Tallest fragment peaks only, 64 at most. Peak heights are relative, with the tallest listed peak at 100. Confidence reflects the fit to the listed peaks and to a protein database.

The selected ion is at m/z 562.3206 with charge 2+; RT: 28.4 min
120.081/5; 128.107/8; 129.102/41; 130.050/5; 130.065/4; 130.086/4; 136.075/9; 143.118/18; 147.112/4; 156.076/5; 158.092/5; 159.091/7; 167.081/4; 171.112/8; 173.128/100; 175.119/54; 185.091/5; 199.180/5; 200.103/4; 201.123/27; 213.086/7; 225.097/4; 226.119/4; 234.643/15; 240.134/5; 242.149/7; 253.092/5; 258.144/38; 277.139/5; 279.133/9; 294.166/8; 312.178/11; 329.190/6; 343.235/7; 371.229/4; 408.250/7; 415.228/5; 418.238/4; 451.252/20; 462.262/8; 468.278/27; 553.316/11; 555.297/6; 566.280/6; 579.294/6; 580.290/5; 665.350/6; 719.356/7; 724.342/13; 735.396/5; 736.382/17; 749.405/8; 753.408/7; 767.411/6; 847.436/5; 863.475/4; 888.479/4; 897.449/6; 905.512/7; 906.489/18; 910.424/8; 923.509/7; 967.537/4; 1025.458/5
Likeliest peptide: TVGIAVDHRR
Confidence in the match: confident
Other possibilities: none found
Intensity explained: 61%; Bonds covered: 5 of 9; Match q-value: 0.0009; Residues whose order the peaks leave open: T1-V2, A5-D7, H8-R9
Fragment assignments:
mz,ion
143.12,int. GI-CO
158.09,y1-NH3
171.11,int. GI
173.13,a2
175.12,y1
201.12,b2
225.10,int. DH-CO
240.13,b3-H2O
242.15,int. GIA
253.09,int. DH
258.14,b3
294.17,int. HR
343.24,a4
371.23,b4
451.25,y3-NH3
462.26,y8^2+
468.28,y3
553.32,precursor-H2O^2+
566.28,y4-NH3
665.35,y5-NH3
735.40,y6-H2O
736.38,y6-NH3
753.41,y6
905.51,y8-H2O
906.49,y8-NH3
923.51,y8

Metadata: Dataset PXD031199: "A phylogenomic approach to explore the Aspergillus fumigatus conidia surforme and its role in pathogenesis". Sample details: material: conidial surface peptides (trypsin shaving); medium: potato dextrose agar. Digestion protease: trypsin. These spectra were measured on Q Exactive HF.